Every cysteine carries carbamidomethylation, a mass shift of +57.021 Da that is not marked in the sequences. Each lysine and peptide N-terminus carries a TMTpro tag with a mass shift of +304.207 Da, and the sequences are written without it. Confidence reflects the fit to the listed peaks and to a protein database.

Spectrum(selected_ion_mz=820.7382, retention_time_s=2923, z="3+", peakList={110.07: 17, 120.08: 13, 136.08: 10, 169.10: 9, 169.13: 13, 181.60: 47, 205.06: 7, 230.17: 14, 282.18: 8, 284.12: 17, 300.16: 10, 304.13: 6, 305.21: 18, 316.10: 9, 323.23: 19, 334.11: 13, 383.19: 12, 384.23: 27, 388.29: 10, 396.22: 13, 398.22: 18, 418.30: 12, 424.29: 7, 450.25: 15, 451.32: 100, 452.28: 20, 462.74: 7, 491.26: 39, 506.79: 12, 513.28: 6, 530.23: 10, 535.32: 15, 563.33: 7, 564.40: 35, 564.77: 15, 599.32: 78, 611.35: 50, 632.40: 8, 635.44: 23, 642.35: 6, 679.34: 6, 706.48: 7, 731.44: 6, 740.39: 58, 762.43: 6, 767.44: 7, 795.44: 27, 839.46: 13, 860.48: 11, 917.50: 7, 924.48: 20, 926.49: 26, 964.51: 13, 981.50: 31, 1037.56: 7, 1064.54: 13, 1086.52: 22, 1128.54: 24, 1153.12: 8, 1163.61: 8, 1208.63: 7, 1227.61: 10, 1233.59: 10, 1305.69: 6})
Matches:
1. FM[Oxidation]PVEGM[Oxidation]VFCSVECK (0.99)
Modified residues: oxidation on M2 and oxidation on M7
Error: +3.0 ppm
Intensity explained: 58%
Bond coverage: 13 of 14
Protein match: Testin (Tes, P47226)
Protein positions: 405-419
Species: Mus musculus
Order taken from the database: P3-V4
What each peak is:
y1 +K: 451.32
y2 +C: 611.35
y3 +E: 740.39
y4 +V: 839.46
y5 +S: 926.49
y6 +C: 1086.52
y7 +F: 1233.59
b1 +F: 452.28
b2 +M[Oxidation]: 599.32
b4 +PV: 795.44
b5 +E: 924.48
b6 +G: 981.50
b7 +M[Oxidation]: 1128.54
b8 +V: 1227.61
b2-CH4SO: 535.32
b4-CH4SO: 731.44
b5-CH4SO: 860.48
b6-CH4SO: 917.50
b7-CH4SO: 1064.54
b8-CH4SO: 1163.61
a1: 424.29
a4: 767.44
int. GM[Oxidation]: 205.06
int. GM[Oxidation]V: 304.13
int. EGM[Oxidation]-H2O: 316.10
int. EGM[Oxidation]: 334.11
int. PVEG: 383.19
int. PVEGM[Oxidation]: 530.23
immonium F: 120.08
intact tag: 305.21

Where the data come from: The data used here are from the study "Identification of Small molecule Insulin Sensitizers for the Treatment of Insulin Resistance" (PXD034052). Taxon: Mus musculus. Recorded for this sample: multiplex: pooled TMTpro-16plex channels of mixed experimental conditions. Peptides were produced with trypsin as the protease. Instrument = Orbitrap Eclipse; fragmentation = HCD.